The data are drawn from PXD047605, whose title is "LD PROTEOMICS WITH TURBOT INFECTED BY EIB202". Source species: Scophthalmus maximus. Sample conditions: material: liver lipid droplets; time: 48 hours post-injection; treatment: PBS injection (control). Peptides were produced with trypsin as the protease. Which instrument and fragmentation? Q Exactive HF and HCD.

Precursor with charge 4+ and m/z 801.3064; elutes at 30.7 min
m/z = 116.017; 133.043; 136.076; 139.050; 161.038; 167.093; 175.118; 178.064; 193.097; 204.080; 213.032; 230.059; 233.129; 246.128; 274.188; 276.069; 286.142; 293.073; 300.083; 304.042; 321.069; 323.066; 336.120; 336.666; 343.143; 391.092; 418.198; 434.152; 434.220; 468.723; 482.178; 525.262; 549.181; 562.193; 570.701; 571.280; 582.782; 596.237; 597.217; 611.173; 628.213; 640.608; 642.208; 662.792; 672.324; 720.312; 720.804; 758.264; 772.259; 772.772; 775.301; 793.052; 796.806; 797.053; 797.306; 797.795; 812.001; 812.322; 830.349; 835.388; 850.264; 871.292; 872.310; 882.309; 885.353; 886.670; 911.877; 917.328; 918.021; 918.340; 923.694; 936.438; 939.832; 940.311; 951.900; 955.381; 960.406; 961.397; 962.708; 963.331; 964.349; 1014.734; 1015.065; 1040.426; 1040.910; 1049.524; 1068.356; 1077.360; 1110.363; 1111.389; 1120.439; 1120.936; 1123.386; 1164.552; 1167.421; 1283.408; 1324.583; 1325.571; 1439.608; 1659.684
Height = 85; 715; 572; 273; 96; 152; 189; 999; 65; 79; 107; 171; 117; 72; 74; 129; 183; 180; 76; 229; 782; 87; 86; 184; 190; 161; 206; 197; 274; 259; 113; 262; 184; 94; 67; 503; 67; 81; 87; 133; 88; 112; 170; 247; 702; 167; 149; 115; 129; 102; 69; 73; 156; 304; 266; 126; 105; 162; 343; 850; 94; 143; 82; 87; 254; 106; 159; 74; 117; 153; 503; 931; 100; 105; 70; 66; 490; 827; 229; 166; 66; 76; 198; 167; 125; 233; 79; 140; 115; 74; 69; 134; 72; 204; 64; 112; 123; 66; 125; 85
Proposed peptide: C[Carbamidomethyl]C[Carbamidomethyl]LDGYH[Carbamidomethyl]C[Carbamidomethyl]C[Carbamidomethyl]PYGYDC[Carbamidomethyl]DLTYTHC[Carbamidomethyl]VR 0.85; alternatively none of these 0.15
Modified residues: carbamidomethylation on C1, carbamidomethylation on C2, carbamidomethylation on H7, carbamidomethylation on C8, carbamidomethylation on C9, carbamidomethylation on C15 and carbamidomethylation on C22; Calculated mass: 3201.1966 Da; Explained intensity: 70%; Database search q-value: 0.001; Neutral mass: 3201.196 Da; Residues the ladder does not order: G5-Y6, G12-Y13
Fragment matches: a1 at 133.043 | immonium Y at 136.076 | y1 at 175.118 | y2 at 274.188 | y4^2 at 286.142 | a2 at 293.073 | b2 at 321.069 | internal-DGY at 336.120 | y5^2 at 336.666 | internal-DC[Carbamidomethyl]D at 391.092 | y6^2 at 418.198 | b3 at 434.152 | y3 at 434.220 | y7^2 at 468.723 | b7^2 at 482.178 | y8^2 at 525.262 | b4 at 549.181 | b8^2 at 562.193 | y4 at 571.280 | y9^2 at 582.782 | internal-PYGYD at 596.237 | y15^3 at 640.608 | b9^2 at 642.208 | y10^2 at 662.792 | y5 at 672.324 | y11^2 at 720.312 | b11^2 at 772.259 | precursor-H2O^4 at 796.806 | precursor-NH3^4 at 797.053 | precursor-NH3^4 isotope at 797.306 | y18^3 at 812.001 | y13^2 at 830.349 | y6 at 835.388 | b13^2 at 882.309 | y20^3 at 885.353 | y14^2 at 911.877 | y21^3 at 923.694 | y7 at 936.438 | b14^2 at 939.832 | y15-NH3^2 at 951.900 | y15^2 at 960.406 | y22^3 at 961.397 | y23^3 at 1014.734 | y23^3 isotope at 1015.065 | y16^2 at 1040.426 | y8 at 1049.524 | b16-H2O^2 at 1068.356 | b16^2 at 1077.360 | y17^2 at 1120.439 | y17^2 isotope at 1120.936 | b8 at 1123.386 | y9 at 1164.552 | b9 at 1283.408 | y10 at 1324.583 | y11 at 1439.608 | y13 at 1659.684